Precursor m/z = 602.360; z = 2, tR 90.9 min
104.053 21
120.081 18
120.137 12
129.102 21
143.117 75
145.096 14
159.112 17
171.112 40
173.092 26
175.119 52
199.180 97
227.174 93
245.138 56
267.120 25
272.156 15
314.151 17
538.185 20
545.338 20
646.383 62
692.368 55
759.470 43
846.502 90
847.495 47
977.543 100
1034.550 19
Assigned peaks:
y1 175.119
y5 545.338
y6 646.383
y7 759.470
y8 846.502
y9 977.543
b2 227.174
a2 199.180
internal GL-CO 143.117
internal GL 171.112
imm M 104.053
Top candidate: LLMSLTGLSIR (confidence 99%)
Intensity explained: 66%; Cleavages seen: 6 of 10

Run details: Conditions of this sample: organism: Mycobacterium smegmatis; material: cell lysate immunoprecipitate; treatment: anti-FLAG pull-down; time: 12 h growth. Enzyme used for proteolysis: trypsin. Acquisition details: instrument orbitrap, fragmentation HCD.